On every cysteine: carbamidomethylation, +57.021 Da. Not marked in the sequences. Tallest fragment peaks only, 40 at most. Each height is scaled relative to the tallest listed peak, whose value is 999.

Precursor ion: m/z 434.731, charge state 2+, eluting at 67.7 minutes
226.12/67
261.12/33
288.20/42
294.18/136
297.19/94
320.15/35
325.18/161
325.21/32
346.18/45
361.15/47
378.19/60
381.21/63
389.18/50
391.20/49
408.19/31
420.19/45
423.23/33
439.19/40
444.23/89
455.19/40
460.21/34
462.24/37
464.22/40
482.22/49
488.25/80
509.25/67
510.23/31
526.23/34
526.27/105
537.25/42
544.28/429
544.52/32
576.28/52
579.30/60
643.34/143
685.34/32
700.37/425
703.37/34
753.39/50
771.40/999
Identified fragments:
mz,ion
294.18,y2 +FK
381.21,y3 +S
544.28,y4 +Y
643.34,y5 +V
700.37,y6 +G
771.40,y7 +A
226.12,b3 +PAG
325.18,b4 +V
488.25,b5 +Y
753.39,y7-18
297.19,a4
Proposed sequence: PAGVYSFK (confidence 0.99)
Modified residues: none; Monoisotopic mass: 867.4491 Da; Matched intensity: 67%; Cleavages seen: 6 of 7; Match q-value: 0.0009; Cleavage: one end was not made by the enzyme

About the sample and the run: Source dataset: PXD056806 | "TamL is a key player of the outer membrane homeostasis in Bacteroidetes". The biological material was derived from Flavobacterium johnsoniae. Sample conditions: medium: CYE medium. enzyme=trypsin. Mass spectrometer: timsTOF Pro.